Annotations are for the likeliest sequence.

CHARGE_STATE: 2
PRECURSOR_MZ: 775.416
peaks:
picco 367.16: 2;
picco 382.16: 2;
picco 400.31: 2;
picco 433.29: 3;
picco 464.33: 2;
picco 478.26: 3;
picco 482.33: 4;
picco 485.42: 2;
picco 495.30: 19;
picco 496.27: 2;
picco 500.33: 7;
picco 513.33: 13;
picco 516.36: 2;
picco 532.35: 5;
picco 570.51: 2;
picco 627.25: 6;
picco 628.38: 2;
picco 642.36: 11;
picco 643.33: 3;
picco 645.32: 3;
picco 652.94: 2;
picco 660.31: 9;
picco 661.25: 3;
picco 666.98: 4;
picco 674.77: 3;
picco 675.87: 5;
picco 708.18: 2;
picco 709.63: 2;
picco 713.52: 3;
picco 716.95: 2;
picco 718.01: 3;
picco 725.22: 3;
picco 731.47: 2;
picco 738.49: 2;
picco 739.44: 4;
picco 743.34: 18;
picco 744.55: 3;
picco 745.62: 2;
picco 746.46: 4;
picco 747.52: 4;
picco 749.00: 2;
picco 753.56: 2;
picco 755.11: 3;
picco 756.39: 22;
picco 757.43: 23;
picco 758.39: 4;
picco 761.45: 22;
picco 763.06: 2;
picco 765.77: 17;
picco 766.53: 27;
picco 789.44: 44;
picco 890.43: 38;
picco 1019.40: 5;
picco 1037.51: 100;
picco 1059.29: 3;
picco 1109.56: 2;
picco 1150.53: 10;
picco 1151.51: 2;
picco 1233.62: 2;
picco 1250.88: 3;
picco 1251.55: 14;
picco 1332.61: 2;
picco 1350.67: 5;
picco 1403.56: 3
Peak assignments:
433.29,y(4)
789.44,y(8)
890.43,y(9)
1037.51,y(10)
1150.53,y(11)
1251.55,y(12)
1350.67,y(13)
675.87,y(13)²⁺
513.33,b(5)
660.31,b(6)
761.45,b(7)
1403.56,b(14)
1019.40,y(10)-H2O
1233.62,y(12)-H2O
382.16,b(4)-H2O
495.30,b(5)-H2O
642.36,b(6)-H2O
743.34,b(7)-H2O
485.42,a(5)
766.53,prec-H2O²⁺
661.25,b(6) M+1
1151.51,y(11) M+1
ID: AQVTIFTPTSANTAK
Assignment confidence: firm, 99%
Next best: none in contention
Chemical formula: C68H112N18O23 | Theoretical neutral mass: 1548.8148 Da | Matched intensity: 67% | Backbone bonds with an ion: 8 of 14 | Precursor neutral mass: 1548.817 Da

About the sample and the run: The study covers Bathymodiolus thermophilus and Bathymodiolus azoricus. The proteins underwent trypsin digestion. Fragment m/z values are accurate only to about 0.5.